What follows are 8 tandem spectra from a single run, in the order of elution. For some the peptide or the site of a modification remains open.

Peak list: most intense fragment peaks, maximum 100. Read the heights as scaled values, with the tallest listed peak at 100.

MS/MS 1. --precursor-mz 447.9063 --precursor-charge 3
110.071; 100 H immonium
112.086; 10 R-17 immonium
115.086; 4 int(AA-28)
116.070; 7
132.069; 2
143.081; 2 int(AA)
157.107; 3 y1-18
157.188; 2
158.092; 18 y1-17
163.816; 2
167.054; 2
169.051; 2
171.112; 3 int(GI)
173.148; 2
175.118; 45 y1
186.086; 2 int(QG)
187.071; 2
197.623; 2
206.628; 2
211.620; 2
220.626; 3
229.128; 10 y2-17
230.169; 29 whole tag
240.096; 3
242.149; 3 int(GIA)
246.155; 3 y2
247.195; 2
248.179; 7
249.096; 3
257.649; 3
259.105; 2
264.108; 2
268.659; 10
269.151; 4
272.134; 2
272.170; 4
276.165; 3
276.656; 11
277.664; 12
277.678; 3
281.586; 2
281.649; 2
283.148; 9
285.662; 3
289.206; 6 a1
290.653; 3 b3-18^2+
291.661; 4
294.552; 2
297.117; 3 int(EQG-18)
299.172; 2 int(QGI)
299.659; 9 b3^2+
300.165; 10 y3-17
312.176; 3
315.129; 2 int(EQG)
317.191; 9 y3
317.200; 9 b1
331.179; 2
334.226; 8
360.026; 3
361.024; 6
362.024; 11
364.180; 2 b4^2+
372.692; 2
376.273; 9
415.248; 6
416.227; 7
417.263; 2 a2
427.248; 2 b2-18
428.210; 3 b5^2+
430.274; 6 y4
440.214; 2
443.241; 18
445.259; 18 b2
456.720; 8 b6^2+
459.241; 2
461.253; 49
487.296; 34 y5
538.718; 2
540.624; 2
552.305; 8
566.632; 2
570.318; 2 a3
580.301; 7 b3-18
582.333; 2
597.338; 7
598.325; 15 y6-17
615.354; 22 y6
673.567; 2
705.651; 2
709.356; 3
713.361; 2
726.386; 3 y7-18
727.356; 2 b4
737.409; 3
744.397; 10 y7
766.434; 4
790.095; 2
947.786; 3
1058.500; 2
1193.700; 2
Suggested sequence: (tmt)-SQH(ox)EQGIAAR (favoured)

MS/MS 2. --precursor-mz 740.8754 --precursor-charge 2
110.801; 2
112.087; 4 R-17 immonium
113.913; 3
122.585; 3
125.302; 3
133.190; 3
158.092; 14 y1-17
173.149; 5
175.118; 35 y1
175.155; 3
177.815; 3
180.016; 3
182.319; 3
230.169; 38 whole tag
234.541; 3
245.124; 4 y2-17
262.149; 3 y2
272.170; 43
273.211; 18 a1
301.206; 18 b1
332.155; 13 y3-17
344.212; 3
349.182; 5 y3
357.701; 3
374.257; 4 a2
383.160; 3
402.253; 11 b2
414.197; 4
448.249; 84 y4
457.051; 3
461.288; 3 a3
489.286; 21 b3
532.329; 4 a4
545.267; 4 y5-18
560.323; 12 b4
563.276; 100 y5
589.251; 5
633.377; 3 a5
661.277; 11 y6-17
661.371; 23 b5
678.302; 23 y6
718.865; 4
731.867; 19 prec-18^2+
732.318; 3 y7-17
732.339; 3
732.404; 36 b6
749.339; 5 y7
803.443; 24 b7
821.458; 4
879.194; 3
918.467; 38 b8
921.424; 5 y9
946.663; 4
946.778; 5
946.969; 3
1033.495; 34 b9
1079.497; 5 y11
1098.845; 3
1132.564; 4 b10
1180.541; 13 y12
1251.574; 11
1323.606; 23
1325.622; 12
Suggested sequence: (tmt)-ATSATAAN(deam)DVSSR (secure)
PTMs: a TMT 6/10/11-plex tag on the N-terminus and deamidation on N8; Mass error: -0.4 ppm; Share of listed intensity explained: 79%; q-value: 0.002; From protein: Kinesin motor domain-containing protein (CHLRE_12g546100v5, A0A2K3D6I6)

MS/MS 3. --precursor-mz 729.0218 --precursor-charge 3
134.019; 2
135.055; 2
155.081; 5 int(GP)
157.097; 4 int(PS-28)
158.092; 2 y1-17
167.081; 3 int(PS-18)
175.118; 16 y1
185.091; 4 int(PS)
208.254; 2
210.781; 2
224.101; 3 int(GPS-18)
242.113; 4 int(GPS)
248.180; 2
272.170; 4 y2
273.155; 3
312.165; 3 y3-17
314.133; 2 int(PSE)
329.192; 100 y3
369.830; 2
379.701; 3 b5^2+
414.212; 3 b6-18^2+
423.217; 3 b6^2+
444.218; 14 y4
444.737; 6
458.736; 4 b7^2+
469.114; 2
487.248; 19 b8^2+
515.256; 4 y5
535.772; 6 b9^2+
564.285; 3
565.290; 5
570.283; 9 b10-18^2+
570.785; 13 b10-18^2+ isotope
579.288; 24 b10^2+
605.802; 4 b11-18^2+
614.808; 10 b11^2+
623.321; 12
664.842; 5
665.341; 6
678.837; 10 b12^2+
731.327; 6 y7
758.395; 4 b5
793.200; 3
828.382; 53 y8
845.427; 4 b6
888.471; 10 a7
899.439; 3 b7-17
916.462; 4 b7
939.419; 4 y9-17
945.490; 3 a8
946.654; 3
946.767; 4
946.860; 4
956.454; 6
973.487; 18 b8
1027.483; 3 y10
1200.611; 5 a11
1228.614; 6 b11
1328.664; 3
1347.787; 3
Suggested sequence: (tmt)-RGGEESAGPSAQPSEAN(deam)GPR via the M+1 peak (probable)
PTMs: a TMT 6/10/11-plex tag on the N-terminus and deamidation on N17; Share of listed intensity explained: 83%; From protein: Uncharacterized protein (CHLRE_12g555950v5, A0A2K3D5V4)

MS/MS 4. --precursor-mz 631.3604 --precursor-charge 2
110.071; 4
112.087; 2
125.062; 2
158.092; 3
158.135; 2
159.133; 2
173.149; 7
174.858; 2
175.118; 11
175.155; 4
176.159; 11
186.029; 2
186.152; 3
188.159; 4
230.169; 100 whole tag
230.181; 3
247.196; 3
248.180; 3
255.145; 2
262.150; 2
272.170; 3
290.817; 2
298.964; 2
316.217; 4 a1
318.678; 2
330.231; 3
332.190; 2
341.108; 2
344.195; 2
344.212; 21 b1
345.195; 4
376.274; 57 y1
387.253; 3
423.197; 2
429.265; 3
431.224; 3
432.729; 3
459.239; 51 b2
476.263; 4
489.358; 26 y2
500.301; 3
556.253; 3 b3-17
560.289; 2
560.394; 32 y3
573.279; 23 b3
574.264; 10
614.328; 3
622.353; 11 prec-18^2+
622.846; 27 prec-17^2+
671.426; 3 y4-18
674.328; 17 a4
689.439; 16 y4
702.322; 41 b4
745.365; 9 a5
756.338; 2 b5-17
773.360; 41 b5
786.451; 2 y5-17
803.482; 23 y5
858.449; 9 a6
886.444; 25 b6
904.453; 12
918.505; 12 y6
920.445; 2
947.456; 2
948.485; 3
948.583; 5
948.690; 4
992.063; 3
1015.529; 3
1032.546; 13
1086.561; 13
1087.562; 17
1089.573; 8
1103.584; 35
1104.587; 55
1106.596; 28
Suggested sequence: (tmt)-NN(deam)NEALK(tmt) (secure)
PTMs: a TMT 6/10/11-plex tag on the N-terminus, deamidation on N2 and a TMT 6/10/11-plex tag on K7; Mass error: -1.4 ppm; Share of listed intensity explained: 62%; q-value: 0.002; From protein: Calcium-dependent protein kinase (CrCDPK1, A8IHF4)

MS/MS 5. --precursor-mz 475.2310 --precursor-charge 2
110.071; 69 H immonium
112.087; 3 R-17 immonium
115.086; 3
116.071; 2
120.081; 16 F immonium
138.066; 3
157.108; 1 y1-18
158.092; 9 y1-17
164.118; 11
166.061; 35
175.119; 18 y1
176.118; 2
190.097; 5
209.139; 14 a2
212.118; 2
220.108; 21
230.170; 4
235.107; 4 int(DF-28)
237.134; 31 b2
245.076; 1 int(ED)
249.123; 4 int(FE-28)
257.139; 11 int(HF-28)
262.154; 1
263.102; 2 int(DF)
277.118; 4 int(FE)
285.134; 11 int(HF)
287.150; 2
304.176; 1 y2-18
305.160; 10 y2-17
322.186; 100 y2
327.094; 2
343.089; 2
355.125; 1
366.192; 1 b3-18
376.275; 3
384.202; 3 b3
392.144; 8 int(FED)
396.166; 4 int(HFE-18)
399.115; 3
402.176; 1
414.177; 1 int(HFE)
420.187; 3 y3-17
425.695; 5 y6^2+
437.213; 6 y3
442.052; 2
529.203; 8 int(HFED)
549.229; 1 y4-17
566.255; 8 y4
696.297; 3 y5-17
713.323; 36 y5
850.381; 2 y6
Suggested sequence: VHFEDFR (secure)
PTMs: none; Mass error: +2.2 ppm; Share of listed intensity explained: 79%; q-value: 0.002; From protein: EF-hand domain-containing protein (CHLRE_10g466650v5, A8I1S7)

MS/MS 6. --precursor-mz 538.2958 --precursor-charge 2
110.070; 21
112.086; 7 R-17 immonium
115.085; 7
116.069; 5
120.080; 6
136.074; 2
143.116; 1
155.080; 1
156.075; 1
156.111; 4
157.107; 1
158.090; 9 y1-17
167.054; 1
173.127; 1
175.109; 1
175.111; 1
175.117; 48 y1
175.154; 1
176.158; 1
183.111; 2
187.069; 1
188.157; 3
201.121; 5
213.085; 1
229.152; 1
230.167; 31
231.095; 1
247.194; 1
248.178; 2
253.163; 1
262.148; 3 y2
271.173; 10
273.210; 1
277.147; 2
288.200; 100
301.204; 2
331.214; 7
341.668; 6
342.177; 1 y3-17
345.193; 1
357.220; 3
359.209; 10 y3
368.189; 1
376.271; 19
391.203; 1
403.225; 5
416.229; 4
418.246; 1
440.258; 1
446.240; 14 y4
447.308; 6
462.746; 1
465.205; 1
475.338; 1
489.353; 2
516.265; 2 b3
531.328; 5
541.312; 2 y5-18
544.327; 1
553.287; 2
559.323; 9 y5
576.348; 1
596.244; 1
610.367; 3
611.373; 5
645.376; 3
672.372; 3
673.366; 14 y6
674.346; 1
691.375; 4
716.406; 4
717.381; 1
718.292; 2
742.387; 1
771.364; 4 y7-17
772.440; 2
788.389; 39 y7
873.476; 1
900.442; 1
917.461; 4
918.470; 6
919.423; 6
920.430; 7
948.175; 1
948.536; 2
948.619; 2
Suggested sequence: (tmt)-GDNLSPSR via the M+1 peak (probable)
PTMs: a TMT 6/10/11-plex tag on the N-terminus; Share of listed intensity explained: 32%; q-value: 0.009; From protein: Cyclic nucleotide-binding domain-containing protein (CHLRE_02g093850v5, A0A2K3E1G8)

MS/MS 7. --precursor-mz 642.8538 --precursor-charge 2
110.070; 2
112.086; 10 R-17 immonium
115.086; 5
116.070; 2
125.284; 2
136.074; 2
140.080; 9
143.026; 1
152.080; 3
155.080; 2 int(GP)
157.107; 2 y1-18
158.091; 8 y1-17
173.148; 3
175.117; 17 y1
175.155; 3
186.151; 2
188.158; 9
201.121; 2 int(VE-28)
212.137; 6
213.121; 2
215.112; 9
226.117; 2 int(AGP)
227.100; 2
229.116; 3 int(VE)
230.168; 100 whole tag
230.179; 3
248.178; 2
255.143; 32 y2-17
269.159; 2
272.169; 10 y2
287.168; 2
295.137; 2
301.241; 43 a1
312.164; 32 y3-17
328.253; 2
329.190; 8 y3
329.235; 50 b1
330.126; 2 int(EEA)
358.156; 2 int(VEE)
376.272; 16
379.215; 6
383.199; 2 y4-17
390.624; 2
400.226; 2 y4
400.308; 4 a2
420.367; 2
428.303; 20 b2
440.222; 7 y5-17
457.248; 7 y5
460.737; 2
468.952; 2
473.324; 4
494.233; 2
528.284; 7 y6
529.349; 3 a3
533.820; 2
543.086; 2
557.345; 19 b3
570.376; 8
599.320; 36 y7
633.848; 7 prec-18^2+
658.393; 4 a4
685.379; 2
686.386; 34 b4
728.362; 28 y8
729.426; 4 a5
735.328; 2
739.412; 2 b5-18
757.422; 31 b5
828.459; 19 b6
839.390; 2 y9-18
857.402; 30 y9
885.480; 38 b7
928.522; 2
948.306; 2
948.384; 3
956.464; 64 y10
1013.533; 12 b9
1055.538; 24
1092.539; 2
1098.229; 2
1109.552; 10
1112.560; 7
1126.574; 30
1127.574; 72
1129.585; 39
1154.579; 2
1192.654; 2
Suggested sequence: (tmt)-VVEEAAGAGPR (probable)
PTMs: a TMT 6/10/11-plex tag on the N-terminus; Mass error: -8.3 ppm; Share of listed intensity explained: 69%; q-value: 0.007; From protein: IQCH-like ATP-grasp domain-containing protein (CHLRE_10g440950v5, A0A2K3DAH7)

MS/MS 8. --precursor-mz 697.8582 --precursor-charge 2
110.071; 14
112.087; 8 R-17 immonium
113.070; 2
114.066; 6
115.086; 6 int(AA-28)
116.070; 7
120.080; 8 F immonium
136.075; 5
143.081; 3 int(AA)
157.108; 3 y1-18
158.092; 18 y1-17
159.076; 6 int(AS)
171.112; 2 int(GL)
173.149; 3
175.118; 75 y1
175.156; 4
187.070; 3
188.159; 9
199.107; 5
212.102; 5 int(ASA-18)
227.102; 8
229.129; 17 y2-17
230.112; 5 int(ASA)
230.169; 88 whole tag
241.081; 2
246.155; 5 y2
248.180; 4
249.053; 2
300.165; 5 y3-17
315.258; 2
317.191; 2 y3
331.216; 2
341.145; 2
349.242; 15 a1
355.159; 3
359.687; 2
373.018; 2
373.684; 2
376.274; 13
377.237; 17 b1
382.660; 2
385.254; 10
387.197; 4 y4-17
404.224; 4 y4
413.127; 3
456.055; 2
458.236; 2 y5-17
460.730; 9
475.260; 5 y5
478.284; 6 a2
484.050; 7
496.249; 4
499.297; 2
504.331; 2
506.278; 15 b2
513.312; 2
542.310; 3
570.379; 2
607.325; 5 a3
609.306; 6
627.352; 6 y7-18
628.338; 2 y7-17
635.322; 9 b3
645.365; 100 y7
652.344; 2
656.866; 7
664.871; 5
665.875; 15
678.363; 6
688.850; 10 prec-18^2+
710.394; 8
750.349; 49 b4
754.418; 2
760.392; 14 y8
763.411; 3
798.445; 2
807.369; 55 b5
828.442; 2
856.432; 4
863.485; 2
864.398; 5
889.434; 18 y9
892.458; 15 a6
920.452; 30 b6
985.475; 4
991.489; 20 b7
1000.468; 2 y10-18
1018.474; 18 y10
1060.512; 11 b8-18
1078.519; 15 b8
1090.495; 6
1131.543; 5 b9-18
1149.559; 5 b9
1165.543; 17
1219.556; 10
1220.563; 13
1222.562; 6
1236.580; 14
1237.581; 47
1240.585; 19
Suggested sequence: (tmt)-FEEN(deam)GLASAAR (secure)
PTMs: a TMT 6/10/11-plex tag on the N-terminus and deamidation on N4; Mass error: -1.6 ppm; Share of listed intensity explained: 67%; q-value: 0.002; From protein: EF-hand domain-containing protein (CHLRE_01g051050v5, A8HNF2)

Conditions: Species of origin: Chlamydomonas reinhardtii. Flagella proteins separated by SDS-PAGE, in-gel trypsin digestion, TMT 6-plex labelling, high-pH reversed-phase fractionation (8 fractions) or Fe-NTA phosphopeptide enrichment; nanoLC C18 on Q Exactive Plus or Orbitrap Fusion. The sample: method: TMT 6-plex, Q Exactive Plus. The proteins were cleaved with trypsin. MS2 fragmentation method: HCD.